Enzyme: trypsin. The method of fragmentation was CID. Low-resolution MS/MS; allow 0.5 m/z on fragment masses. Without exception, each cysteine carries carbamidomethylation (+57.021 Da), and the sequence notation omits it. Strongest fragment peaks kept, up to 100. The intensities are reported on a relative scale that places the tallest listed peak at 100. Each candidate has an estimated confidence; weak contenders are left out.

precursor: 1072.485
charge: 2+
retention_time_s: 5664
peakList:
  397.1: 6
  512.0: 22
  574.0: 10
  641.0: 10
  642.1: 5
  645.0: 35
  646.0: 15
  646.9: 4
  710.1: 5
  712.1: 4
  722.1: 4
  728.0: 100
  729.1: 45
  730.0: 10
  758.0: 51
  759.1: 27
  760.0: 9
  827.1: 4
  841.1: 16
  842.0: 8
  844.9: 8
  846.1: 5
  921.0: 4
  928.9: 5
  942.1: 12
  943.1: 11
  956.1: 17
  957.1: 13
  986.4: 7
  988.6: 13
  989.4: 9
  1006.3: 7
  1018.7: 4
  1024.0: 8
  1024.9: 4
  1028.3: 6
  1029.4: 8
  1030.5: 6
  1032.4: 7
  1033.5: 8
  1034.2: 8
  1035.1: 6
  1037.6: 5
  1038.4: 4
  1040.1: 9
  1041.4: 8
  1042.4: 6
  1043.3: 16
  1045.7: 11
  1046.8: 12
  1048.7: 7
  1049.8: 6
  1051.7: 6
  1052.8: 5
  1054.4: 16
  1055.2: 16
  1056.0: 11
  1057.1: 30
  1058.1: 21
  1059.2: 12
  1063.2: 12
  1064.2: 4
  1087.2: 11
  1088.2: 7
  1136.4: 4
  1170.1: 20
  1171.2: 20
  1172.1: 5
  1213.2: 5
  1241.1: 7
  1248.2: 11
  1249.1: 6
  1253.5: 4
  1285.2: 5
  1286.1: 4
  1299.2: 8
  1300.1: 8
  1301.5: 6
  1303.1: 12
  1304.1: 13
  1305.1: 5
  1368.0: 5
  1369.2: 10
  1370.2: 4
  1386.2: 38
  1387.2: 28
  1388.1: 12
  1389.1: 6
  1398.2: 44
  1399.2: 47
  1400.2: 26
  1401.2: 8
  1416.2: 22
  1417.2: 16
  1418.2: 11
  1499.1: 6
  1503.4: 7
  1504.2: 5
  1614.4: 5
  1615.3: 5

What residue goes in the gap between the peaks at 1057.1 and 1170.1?
Gap 113.0: leucine or isoleucine (L/I), residue mass 113.1.

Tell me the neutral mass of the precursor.
With 1.00728 as the proton mass, (m/z − 1.00728) × 2 = 2142.955 Da.

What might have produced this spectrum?
(-17.03)-QAFDEAISELDTLSEDSYK - 0.99

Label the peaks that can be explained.
397.1  y(3)
512.0  y(4)
641.0  y(5)
728.0  y(6)
841.1  y(7)
942.1  y(8)
1057.1  y(9)
1170.1  y(10)
1299.2  y(11)
1386.2  y(12)
574.0  b(5)
645.0  b(6)
758.0  b(7)
844.9  b(8)
1087.2  b(10)
1416.2  b(13)
1503.4  b(14)
710.1  y(6)-H2O
1040.1  y(9)-NH3
827.1  b(8)-H2O
956.1  b(9)-H2O
1285.2  b(12)-H2O
1614.4  b(15)-H2O
1063.2  p-H2O(2+)
642.1  y(5) 13C
646.0  b(6) 13C
729.1  y(6) 13C
759.1  b(7) 13C
842.0  y(7) 13C
846.1  b(8) 13C
1058.1  y(9) 13C
1088.2  b(10) 13C
1286.1  b(12)-H2O 13C
1300.1  y(11) 13C
1387.2  y(12) 13C
1417.2  b(13) 13C